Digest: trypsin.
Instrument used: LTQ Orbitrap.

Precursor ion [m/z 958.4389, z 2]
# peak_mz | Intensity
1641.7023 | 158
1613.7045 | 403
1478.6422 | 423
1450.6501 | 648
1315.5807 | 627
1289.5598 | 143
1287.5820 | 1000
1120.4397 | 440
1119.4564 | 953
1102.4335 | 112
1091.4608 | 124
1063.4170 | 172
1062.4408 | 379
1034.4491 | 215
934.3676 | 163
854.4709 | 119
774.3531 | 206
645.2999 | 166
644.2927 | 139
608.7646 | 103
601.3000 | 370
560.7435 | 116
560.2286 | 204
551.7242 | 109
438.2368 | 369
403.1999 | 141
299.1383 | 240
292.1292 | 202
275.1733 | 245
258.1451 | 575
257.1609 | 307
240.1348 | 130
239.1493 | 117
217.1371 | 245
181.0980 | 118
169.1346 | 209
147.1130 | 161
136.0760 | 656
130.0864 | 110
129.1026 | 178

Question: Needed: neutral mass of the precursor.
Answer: Neutral mass = 2 × (m/z − 1.00728) = 1914.863 Da.

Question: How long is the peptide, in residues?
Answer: Number of residues: 15.

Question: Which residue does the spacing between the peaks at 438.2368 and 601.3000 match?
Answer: They sit 163.0632 apart, and that matches tyrosine (Y) (residue mass 163.0633).

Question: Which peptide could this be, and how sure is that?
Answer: MIERDEC(cam)QGPVYYQK [0.99]

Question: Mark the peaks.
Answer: 129.1026 [y1-H2O+]; 130.0864 [y1-NH3+]; 136.0760 [imm. Y]; 147.1130 [y1+]; 217.1371 [a2+]; 257.1609 [y2-H2O+]; 258.1451 [y2-NH3+]; 275.1733 [y2+]; 292.1292 [YQ internal]; 438.2368 [y3+]; 551.7242 [b9-NH3++]; 560.2286 [b9++]; 601.3000 [y4+]; 608.7646 [b10++]; 645.2999 [b5+]; 774.3531 [b6+]; 934.3676 [b7+]; 1062.4408 [b8+]; 1091.4608 [a9+]; 1102.4335 [b9-NH3+]; 1119.4564 [b9+]; 1287.5820 [a11+]; 1315.5807 [b11+]; 1450.6501 [a12+]; 1478.6422 [b12+]; 1613.7045 [a13+]; 1641.7023 [b13+]